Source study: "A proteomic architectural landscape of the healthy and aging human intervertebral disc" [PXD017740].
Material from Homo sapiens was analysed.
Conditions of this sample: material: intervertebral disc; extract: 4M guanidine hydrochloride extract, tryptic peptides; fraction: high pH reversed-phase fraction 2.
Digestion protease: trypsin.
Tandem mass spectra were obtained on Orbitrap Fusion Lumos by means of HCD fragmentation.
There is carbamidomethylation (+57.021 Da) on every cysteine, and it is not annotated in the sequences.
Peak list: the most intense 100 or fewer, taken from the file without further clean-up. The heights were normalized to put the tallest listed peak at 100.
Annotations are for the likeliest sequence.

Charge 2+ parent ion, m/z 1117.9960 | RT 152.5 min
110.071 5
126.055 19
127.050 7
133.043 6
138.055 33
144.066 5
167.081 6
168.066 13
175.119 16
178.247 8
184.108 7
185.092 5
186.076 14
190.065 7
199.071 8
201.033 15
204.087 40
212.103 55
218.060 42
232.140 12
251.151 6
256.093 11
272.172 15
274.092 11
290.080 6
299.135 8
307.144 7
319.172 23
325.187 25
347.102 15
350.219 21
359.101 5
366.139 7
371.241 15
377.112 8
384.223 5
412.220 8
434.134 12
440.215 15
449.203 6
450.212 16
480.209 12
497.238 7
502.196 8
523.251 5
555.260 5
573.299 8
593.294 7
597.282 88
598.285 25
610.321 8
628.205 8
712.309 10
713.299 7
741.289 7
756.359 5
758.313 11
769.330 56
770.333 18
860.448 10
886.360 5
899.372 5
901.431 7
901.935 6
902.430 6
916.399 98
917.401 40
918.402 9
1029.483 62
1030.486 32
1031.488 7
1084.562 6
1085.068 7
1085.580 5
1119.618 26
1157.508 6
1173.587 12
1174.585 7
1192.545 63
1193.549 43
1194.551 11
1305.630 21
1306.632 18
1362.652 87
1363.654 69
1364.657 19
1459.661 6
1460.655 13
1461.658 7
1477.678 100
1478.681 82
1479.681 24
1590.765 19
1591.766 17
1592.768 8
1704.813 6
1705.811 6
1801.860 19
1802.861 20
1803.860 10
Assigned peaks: y1 (175.119), y2 (232.140), y3 (319.172), y4 (450.212), y5 (597.282), y6 (712.309), y7 (769.330), y8 (916.399), y9 (1029.483), y10 (1192.545), y11 (1305.630), y12 (1362.652), y13 (1477.678), y14 (1590.765), y15 (1704.813), y16 (1801.860), y16++ (901.431), b2 (218.060), b3 (347.102), b4 (434.134), b7 (758.313), y8-NH3 (899.372), y13-H2O (1459.661), y13-NH3 (1460.655), b6-NH3 (628.205), b7-NH3 (741.289), a2 (190.065), internal SP-H2O (167.081), internal PN-CO (184.108), internal SP (185.092), internal PN (212.103), internal CE (290.080), internal SPN (299.135), internal PNL (325.187), internal CES-H2O (359.101), internal CES (377.112), internal SPNL (412.220), internal PNLN[Deamidated] (440.215), internal N[Deamidated]GLY (449.203), internal PNLN[Deamidated]G (497.238), internal PNLN[Deamidated]GL (610.321), imm C(cam) (133.043), y5 isotope (598.285), y7 isotope (770.333), y16++ isotope (901.935), y16++ 2nd isotope (902.430), y8 isotope (917.401), y8 2nd isotope (918.402), y9 isotope (1030.486), y9 2nd isotope (1031.488), y10 isotope (1193.549), y10 2nd isotope (1194.551), y11 isotope (1306.632), y12 isotope (1363.654), y12 2nd isotope (1364.657), y13-NH3 isotope (1461.658), y13 isotope (1478.681), y13 2nd isotope (1479.681), y14 isotope (1591.766), y14 2nd isotope (1592.768), y15 isotope (1705.811), y16 isotope (1802.861), y16 2nd isotope (1803.860)
Assignment: GCESPNLN[Deamidated]GLYIFGDFMSGR
Assignment confidence: very high
Chemical formula: C97H143N25O32S2
Theoretical neutral mass: 2233.9772 Da
Intensity explained: 78%
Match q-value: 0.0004
Protein: HHIP-like protein 2 (HHIPL2, Q6UWX4)
Location: 508-527
Precursor neutral mass: 2233.977 Da